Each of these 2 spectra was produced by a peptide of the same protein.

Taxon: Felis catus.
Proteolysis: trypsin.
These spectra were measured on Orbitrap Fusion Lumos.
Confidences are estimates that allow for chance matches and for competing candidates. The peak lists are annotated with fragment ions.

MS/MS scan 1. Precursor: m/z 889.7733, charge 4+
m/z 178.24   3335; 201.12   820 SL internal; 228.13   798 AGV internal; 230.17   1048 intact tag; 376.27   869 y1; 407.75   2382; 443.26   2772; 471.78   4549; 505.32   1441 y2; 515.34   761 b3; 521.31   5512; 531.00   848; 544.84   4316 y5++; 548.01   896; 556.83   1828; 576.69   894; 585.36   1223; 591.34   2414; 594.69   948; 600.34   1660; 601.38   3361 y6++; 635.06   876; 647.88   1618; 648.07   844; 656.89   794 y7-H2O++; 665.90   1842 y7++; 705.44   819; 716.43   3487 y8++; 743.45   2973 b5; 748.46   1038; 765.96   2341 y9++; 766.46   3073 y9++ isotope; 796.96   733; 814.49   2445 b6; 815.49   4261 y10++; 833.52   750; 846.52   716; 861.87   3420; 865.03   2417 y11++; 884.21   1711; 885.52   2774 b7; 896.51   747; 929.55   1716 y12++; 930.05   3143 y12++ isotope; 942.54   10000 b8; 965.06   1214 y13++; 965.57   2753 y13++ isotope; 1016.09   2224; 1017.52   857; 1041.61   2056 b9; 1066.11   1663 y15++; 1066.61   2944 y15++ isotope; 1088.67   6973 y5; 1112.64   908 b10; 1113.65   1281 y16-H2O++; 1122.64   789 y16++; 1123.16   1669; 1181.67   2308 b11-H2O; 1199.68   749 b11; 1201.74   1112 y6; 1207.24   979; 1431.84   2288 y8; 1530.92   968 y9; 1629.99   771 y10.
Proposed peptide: [TMT6plex]-TALLDAAGVASLLTTAEVVVTEIPK[TMT6plex]EEK[TMT6plex]
P(correct): 0.99

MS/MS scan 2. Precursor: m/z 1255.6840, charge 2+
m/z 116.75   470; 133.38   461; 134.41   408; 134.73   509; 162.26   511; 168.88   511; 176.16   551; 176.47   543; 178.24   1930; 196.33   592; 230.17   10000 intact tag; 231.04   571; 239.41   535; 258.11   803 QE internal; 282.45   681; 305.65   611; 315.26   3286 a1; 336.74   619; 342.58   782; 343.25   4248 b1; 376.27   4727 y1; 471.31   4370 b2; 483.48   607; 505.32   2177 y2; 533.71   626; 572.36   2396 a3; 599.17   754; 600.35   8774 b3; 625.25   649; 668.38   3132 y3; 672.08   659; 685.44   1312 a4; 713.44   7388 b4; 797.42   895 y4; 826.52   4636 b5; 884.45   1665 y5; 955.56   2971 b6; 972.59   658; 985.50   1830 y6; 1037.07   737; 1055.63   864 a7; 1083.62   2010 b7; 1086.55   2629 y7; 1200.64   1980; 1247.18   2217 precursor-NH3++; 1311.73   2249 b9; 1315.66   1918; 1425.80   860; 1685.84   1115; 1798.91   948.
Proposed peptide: [TMT6plex]-IQEIIEQLDITTSEYEK[TMT6plex]
P(correct): 0.99

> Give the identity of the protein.
60 kDa heat shock protein, mitochondrial (A0ABI7YC12).

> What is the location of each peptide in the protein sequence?
IQEIIEQLDITTSEYEK (361-377), TALLDAAGVASLLTTAEVVVTEIPKEEK (517-544).

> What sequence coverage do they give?
The coverage comes to 45 of 563 residues, or 8%.